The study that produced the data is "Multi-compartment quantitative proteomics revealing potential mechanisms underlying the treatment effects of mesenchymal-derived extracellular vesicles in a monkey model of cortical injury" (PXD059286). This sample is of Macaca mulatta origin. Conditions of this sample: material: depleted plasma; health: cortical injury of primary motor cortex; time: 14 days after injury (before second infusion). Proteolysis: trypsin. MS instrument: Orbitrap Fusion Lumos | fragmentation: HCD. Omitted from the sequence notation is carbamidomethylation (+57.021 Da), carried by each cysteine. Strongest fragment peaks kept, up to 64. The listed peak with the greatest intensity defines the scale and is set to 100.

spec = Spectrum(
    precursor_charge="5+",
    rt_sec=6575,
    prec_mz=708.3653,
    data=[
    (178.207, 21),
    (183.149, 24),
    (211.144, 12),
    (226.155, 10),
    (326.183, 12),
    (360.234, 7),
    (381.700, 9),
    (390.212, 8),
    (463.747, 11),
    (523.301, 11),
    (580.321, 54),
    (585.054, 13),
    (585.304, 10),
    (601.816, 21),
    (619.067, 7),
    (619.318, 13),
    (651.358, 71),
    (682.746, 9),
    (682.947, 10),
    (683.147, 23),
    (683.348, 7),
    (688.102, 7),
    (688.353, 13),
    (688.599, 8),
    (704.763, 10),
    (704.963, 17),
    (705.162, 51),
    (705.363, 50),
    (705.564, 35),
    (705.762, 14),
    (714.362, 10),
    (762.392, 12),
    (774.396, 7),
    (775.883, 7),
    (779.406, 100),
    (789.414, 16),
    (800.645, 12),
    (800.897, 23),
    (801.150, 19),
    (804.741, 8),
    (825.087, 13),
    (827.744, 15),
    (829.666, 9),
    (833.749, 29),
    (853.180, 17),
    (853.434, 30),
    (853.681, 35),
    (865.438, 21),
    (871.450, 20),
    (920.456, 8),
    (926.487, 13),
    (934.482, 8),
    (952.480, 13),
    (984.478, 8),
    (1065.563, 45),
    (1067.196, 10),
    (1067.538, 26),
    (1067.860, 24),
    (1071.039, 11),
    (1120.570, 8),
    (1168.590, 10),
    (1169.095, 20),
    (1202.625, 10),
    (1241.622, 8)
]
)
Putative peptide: KPITFSDYIHPVCLPDRETAASLFQAGYKGR
Estimated confidence: confident
Modified residues: only the fixed ones; Elemental formula: C160H245N43O46S; Calculated mass: 3536.7875 Da; Matched intensity: 61%; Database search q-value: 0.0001; Measured neutral mass: 3536.790 Da
Annotated peaks:
360.234 → y3
523.301 → y4
580.321 → y5
651.358 → y6
326.183 → y6++
390.212 → y7++
926.487 → y8
463.747 → y8++
1168.590 → y21++
825.087 → y22+++
984.478 → y26+++
1067.196 → y28+++
682.746 → y30^5
226.155 → b2
789.414 → b7
952.480 → b8
1065.563 → b9
1202.625 → b10
601.816 → b10++
804.741 → b21+++
833.749 → b22+++
871.450 → b23+++
762.392 → y7-NH3
381.700 → y7-NH3++
1241.622 → b22-NH3++
704.763 → p-H2O^5
704.963 → p-NH3^5
183.149 → internal PI-CO
211.144 → internal PI
682.947 → y30^5 isotope
683.147 → y30^5 2nd isotope
683.348 → y30^5 3rd isotope
705.162 → p-NH3^5 isotope
705.363 → p-NH3^5 2nd isotope
705.564 → p-NH3^5 3rd isotope
1067.538 → y28+++ isotope
1169.095 → y21++ isotope